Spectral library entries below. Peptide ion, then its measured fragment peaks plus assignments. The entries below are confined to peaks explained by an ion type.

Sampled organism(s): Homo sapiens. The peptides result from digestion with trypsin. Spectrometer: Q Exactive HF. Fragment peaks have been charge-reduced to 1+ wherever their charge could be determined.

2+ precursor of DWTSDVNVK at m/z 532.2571
147.113 = 39 = y1
159.092 = 14 = Imm-W
214.117 = 13 = internal VN
215.103 = 13 = internal DV
246.183 = 12 = y2
274.118 = 100 = a2
284.103 = 32 = b2-H2O
286.104 = 14 = internal TSD-H2O
302.113 = 16 = b2
304.115 = 13 = internal TSD
360.223 = 16 = y3
416.180 = 7 = internal SDVN
459.290 = 25 = y4
661.349 = 31 = y6
762.401 = 59 = y7
Estimated confidence: 0.99